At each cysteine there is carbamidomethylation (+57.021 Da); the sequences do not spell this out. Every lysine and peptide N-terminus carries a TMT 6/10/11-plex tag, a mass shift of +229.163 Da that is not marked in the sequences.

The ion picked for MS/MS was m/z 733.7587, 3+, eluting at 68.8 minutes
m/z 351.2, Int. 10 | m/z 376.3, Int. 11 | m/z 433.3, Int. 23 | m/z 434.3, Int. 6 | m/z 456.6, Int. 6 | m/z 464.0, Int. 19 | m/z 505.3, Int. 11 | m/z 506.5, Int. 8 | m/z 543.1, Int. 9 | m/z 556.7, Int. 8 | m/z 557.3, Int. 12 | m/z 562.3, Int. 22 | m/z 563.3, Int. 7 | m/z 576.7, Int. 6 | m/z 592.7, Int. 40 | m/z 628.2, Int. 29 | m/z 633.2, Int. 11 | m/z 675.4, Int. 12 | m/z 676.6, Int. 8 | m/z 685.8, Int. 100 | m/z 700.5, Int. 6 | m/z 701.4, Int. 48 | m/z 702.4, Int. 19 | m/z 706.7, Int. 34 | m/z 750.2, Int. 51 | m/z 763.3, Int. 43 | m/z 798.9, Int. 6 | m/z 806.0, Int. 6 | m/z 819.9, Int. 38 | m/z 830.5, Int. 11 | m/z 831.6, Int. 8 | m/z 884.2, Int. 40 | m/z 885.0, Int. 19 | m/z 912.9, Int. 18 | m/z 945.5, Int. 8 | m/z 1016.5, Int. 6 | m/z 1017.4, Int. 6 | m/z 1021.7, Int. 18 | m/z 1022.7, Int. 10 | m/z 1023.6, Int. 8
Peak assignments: 685.8 is b8++ | 750.2 is b9++ or y11++ | 701.4 is y4 | 592.7 is b6++ | 628.2 is b7++ or y9-H2O++ | 464.0 is b4++ | 702.4 is y4 isotope | 912.9 is b12++ | 557.3 is b5++ | 830.5 is y5 | 505.3 is y2 | 376.3 is y1 | 351.2 is y4++ or b2++ | 831.6 is y5 isotope | 945.5 is y6 | 1016.5 is y7 | 700.5 is b2
Peptide matches:
#1 KLPEWAADEPVEK: 0.99
PTMs: only the fixed ones; Molecular formula: C93[13C]12H166N19[15N]3O28; Matched intensity: 54%; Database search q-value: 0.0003; Species: Homo sapiens; Precursor neutral mass: 2198.254 Da; Residues the ladder does not order: K1-L2, P3-E4, P10-V11

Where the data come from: The analysed material came from Homo sapiens. Recorded for this sample: material: bronchoalveolar lavage fluid supernatant; mixed groups: active TB pretreatment and end of treatment in one TMT set; extract: albumin and IgG depleted, C18 StageTip fractionated peptides; fraction: fraction 5. Proteins were proteolysed with trypsin. Note that the data were acquired on Orbitrap Fusion Lumos with CID fragmentation. Fragment masses are of low resolution, good to about 0.5 m/z.